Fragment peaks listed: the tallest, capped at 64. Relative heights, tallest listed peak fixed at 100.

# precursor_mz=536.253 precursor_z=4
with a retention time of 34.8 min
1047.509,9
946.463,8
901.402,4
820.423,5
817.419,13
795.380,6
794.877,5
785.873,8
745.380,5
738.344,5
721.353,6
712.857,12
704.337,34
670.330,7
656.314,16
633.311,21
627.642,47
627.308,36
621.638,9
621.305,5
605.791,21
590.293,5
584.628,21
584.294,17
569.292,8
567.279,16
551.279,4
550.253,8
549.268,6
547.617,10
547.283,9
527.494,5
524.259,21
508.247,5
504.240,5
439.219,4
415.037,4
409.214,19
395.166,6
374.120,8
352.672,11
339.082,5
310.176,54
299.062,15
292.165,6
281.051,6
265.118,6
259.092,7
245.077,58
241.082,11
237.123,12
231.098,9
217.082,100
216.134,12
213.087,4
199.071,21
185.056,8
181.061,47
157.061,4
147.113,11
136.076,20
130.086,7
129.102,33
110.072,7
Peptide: DEEESKLTYTEIHQEYK
Estimated confidence: 0.99
Alternative assignments: none
Modified residues: none; Chemical formula: C93H140N22O36; Backbone bonds with an ion: 14 of 16; From protein: Cilia- and flagella-associated protein 36 (CFAP36, Q96G28); Protein's organism: Homo sapiens; Precursor neutral mass: 2140.983 Da; Stretches of unproven order: D1-E2, S5-K6
Fragment assignments: imm. H at 110.072, y1-H2O at 129.102, y1-NH3 at 130.086, imm. Y at 136.076, y1 at 147.113, internal-TE-H2O at 213.087, internal-SK at 216.134, a2 at 217.082, internal-TE at 231.098, internal-TY-CO at 237.123, internal-EE-H2O at 241.082, b2 at 245.077, internal-EE at 259.092, internal-TY at 265.118, y2-H2O at 292.165, y2 at 310.176, y5++ at 352.672, b3 at 374.120, internal-HQE at 395.166, y6++ at 409.214, y3 at 439.219, y8++ at 524.259, y13+++ at 547.283, y13+++ 13C at 547.617, y4-H2O at 549.268, y4-NH3 at 550.253, y4 at 567.279, y14+++ at 590.293, y9++ at 605.791, y15+++ at 633.311, y10++ at 656.314, y5 at 704.337, y11++ at 712.857, y6 at 817.419, y13++ at 820.423, y7 at 946.463, y8 at 1047.509

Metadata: Species of origin: Homo sapiens. For these spectra the fragmentation method was HCD.